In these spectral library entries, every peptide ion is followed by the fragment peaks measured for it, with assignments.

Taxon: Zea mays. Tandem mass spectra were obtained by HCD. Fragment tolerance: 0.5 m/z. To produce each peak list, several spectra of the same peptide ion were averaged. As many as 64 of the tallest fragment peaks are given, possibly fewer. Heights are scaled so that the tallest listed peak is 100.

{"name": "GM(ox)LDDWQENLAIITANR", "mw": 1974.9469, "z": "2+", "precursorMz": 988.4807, "peakList": [[129.46, 17], [135.99, 28], [147.16, 16], [159.09, 21, "Imm-W"], [169.18, 16], [173.06, 15], [175.18, 31, "y1+"], [188.10, 17, "b2-NH3+"], [199.22, 16], [205.12, 32, "b2+"], [228.17, 17], [242.14, 26], [261.27, 16], [272.18, 17, "y2-NH3+"], [289.23, 18, "y2+"], [302.28, 16], [343.28, 17, "y3-NH3+"], [360.27, 32, "y3+"], [395.38, 18], [399.29, 15], [444.37, 15, "y4-NH3+"], [446.37, 15], [461.31, 100, "y4+"], [462.30, 21, "y4+ isotope"], [484.38, 19, "y9-H2O++"], [530.36, 18, "b5-H2O+"], [548.31, 18, "b5+"], [574.44, 78, "y5+"], [575.40, 24, "y5+ isotope"], [670.50, 16, "y6-NH3+"], [687.52, 48, "y6+"], [688.48, 20, "y6+ isotope"], [733.65, 16], [734.50, 16], [758.52, 59, "y7+"], [759.49, 26, "y7+ isotope"], [770.56, 15], [871.61, 26, "y8+"], [973.62, 16], [974.61, 19], [977.37, 21], [984.39, 49], [985.03, 35], [985.68, 73, "y9+"], [1072.81, 18], [1081.72, 15], [1114.65, 73, "y10+"], [1115.70, 40, "y10+ isotope"], [1118.66, 16], [1123.78, 15], [1126.35, 39], [1164.54, 22], [1179.86, 21], [1180.78, 17], [1192.69, 17], [1198.42, 58], [1225.74, 22, "y11-NH3+"], [1226.68, 17, "y11-NH3+ isotope"], [1242.72, 47, "y11+"], [1243.73, 41, "y11+ isotope"], [1428.80, 20, "y12+"], [1429.80, 16, "y12+ isotope"], [1543.90, 17, "y13+"], [1544.90, 16, "y13+ isotope"]]}
Conf.: very high

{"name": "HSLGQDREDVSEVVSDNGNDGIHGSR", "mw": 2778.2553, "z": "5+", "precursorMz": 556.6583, "peakList": [[129.19, 11], [130.13, 9], [157.13, 8, "y1-H2O+"], [159.00, 10], [175.08, 15, "y1+"], [225.09, 24, "b2+"], [228.44, 9], [262.16, 8, "y2+"], [283.22, 10], [284.16, 7], [319.23, 38, "y3+"], [320.21, 7], [456.33, 58, "y4+"], [457.25, 16, "y4+ isotope"], [496.46, 8], [497.44, 7], [500.34, 10], [505.39, 10, "b5-H2O+"], [509.02, 12], [510.97, 17], [513.63, 12], [514.33, 12], [519.89, 36, "b9++"], [520.97, 8], [531.32, 9], [553.96, 10], [562.62, 10], [567.33, 8], [569.50, 30, "y5+ or b10++"], [571.55, 12, "y11++"], [585.48, 9, "b16+++"], [594.71, 7], [595.48, 7], [604.01, 29], [604.97, 10], [606.41, 24], [613.07, 22, "b11++"], [614.99, 29, "y12++"], [615.82, 7], [619.38, 8], [626.40, 26, "y6+"], [627.40, 14, "y6+ isotope"], [654.51, 9], [655.71, 7], [659.54, 8], [663.56, 16], [664.47, 12], [668.62, 47], [669.42, 9], [677.57, 100, "b12++"], [678.46, 21], [688.59, 7], [713.49, 37], [718.49, 7], [727.13, 32, "b13++"], [728.00, 9], [741.45, 9, "y7+"], [742.59, 6], [812.51, 15], [902.48, 7], [912.52, 12, "y9+"], [913.48, 7, "y9+ isotope"], [1129.58, 9], [1353.65, 7, "b12+"]]}
Conf.: very high

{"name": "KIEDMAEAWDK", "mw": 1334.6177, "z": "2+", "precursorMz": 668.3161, "peakList": [[129.46, 100], [130.21, 15], [147.17, 21, "y1+"], [159.11, 20, "Imm-W"], [175.23, 6], [197.20, 17], [198.25, 5], [201.22, 6], [214.22, 6, "a2+"], [224.23, 6, "b2-H2O+"], [225.17, 6, "b2-NH3+"], [233.21, 7], [242.25, 10, "b2+"], [244.15, 6, "y2-H2O+"], [245.12, 6], [262.13, 29, "y2+"], [285.18, 9], [302.15, 5], [330.23, 7], [353.36, 5, "b3-H2O+"], [358.28, 8], [371.36, 6, "b3+"], [403.26, 7], [429.23, 6], [430.29, 5], [448.30, 22, "y3+"], [449.32, 5, "y3+ isotope"], [486.39, 8, "b4+"], [503.16, 9], [504.05, 6], [519.35, 22, "y4+"], [520.37, 5, "y4+ isotope"], [647.35, 9], [648.37, 12, "y5+"], [659.95, 17], [673.48, 5], [674.49, 5], [688.43, 5, "b6+"], [719.46, 15, "y6+"], [720.50, 5, "y6+ isotope"], [744.49, 7], [745.56, 9], [746.52, 7], [792.53, 8], [793.59, 6], [817.47, 7, "b7+"], [850.50, 19, "y7+"], [851.49, 7, "y7+ isotope"], [888.50, 13, "b8+"], [905.64, 8], [906.52, 9], [907.56, 8], [908.65, 6], [965.52, 20, "y8+"], [966.47, 6, "y8+ isotope"], [1005.64, 16], [1006.58, 11], [1076.52, 9, "y9-H2O+"], [1077.57, 5], [1094.53, 58, "y9+"], [1095.59, 20, "y9+ isotope"], [1189.63, 7], [1207.59, 27, "y10+"], [1208.57, 10, "y10+ isotope"]]}
Conf.: very high